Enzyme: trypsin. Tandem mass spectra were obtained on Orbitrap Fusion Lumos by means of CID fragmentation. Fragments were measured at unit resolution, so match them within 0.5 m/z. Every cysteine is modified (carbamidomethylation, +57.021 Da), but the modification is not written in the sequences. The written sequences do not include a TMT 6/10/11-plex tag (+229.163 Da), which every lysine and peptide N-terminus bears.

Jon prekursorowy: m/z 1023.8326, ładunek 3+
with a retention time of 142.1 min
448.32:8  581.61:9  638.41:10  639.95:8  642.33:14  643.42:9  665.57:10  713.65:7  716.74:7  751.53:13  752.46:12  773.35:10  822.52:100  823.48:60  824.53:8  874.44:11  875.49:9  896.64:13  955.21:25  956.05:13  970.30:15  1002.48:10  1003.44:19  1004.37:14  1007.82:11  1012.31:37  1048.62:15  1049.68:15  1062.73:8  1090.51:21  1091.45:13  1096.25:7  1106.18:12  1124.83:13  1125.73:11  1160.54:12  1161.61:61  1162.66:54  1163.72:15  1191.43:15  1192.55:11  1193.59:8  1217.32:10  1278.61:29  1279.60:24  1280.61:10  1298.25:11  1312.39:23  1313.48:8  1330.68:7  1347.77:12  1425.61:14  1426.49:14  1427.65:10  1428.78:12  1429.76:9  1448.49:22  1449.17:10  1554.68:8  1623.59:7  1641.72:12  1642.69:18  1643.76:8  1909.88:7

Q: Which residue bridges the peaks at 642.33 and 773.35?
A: The spacing of 131.02 matches methionine (M), whose residue mass is 131.04.

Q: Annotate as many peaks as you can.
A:
- 448.32: y4+
- 638.41: b3+
- 639.95: y12++
- 642.33: y6+
- 665.57: b10++
- 713.65: y13++
- 751.53: b4+
- 773.35: y7+
- 822.52: b5+
- 823.48: b5+ isotope
- 874.44: y8+
- 896.64: b14++
- 955.21: y18++
- 1002.48: y19-H2O++
- 1003.44: y9+
- 1004.37: y9+ isotope
- 1048.62: b7+
- 1090.51: y10+
- 1091.45: y10+ isotope
- 1124.83: y21++
- 1161.61: b8+
- 1162.66: b8+ isotope
- 1191.43: y11+
- 1192.55: y11+ isotope
- 1278.61: y12+
- 1279.60: y12+ isotope
- 1425.61: y13+
- 1426.49: y13+ isotope
- 1428.78: b11+
- 1429.76: b11+ isotope
- 1448.49: b25++
- 1554.68: y14+
- 1623.59: y15-H2O+
- 1641.72: y15+

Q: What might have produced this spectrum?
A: FNFLAPELPAVSEFSTSETMGHSADR, 99%

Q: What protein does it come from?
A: Trifunctional enzyme subunit beta, mitochondrial (HADHB, P55084), residues 204 to 229.